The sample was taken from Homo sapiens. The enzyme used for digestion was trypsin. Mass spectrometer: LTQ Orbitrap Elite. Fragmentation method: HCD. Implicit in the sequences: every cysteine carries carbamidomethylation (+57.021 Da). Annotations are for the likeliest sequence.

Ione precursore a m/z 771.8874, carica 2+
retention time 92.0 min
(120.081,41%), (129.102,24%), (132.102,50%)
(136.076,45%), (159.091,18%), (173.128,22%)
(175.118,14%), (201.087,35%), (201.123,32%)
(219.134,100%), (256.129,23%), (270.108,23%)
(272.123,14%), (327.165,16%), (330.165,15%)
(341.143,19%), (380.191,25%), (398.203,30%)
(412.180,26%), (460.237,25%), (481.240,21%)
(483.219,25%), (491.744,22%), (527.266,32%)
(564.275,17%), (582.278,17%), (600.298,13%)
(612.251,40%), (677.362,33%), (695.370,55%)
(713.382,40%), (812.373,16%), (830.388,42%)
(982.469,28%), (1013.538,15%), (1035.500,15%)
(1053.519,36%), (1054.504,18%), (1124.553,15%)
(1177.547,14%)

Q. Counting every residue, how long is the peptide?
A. It has 17 residues.

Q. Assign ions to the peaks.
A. 132.102 [y1] | 219.134 [y2] | 830.388 [y9] | 256.129 [b3] | 327.165 [b4] | 398.203 [b5] | 600.298 [b7] | 713.382 [b8] | 1053.519 [b12] | 1124.553 [b13] | 201.123 [y2-H2O] | 330.165 [y3-H2O] | 812.373 [y9-H2O] | 380.191 [b5-H2O] | 481.240 [b6-H2O] | 695.370 [b8-H2O] | 1035.500 [b12-H2O] | 201.087 [AE internal] | 270.108 [PDG internal] | 272.123 [AAE internal] | 341.143 [PDGA internal] | 412.180 [PDGAA internal] | 483.219 [PDGAAA internal]

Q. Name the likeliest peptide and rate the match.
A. TGPAATTLPDGAAAESL [very high, 99%]